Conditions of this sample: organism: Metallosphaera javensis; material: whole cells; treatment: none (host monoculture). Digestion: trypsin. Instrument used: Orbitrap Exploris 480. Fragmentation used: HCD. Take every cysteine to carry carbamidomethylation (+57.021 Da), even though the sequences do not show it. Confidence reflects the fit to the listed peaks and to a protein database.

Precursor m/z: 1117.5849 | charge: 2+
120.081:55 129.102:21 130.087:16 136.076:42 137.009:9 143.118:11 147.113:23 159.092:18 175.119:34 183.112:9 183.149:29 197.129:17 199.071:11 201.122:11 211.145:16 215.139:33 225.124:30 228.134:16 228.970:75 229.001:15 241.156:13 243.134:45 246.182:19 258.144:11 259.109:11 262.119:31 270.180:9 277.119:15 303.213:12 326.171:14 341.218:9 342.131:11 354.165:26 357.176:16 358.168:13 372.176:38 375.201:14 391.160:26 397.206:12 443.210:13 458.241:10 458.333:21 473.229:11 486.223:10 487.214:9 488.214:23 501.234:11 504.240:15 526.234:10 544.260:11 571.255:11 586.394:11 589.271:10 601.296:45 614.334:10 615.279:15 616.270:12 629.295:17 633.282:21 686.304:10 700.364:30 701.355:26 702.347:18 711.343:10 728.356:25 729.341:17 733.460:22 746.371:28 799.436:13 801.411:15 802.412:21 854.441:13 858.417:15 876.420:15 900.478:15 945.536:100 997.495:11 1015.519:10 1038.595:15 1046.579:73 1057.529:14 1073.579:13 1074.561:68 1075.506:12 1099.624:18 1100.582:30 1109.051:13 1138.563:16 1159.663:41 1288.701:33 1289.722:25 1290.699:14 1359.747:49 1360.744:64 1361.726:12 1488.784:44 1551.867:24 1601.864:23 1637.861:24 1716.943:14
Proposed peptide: ELEFNLEAEITPDFQLVVK [very high, 99%]
Modifications: none
Theoretical neutral mass: 2233.1518 Da
Precursor mass error: +1.5 ppm
Explained intensity: 51%
Neutral mass: 2233.155 Da
Peak assignments: 120.08 (Imm-F), 129.10 (y1-18), 130.09 (y1-17), 147.11 (y1), 215.14 (a2), 225.12 (b2-18), 243.13 (b2), 246.18 (y2), 341.22 (int. QLV), 354.17 (b3-18), 357.18 (int. NLE), 372.18 (b3), 375.20 (int. FNL), 391.16 (int. EFN), 443.21 (int. LEAE), 458.33 (y4), 488.21 (int. PDFQ), 501.23 (b4-18), 586.39 (y5), 601.30 (int. PDFQL), 615.28 (b5-18), 616.27 (b5-17), 633.28 (b5), 700.36 (int. PDFQLV), 728.36 (b6-18), 729.34 (b6-17), 733.46 (y6), 746.37 (b6), 945.54 (y8), 1046.58 (y9), 1075.51 (b9), 1109.05 (p-17(2+)), 1159.66 (y10), 1288.70 (y11), 1359.75 (y12), 1360.74 (y12 M+1), 1488.78 (y13), 1601.86 (y14)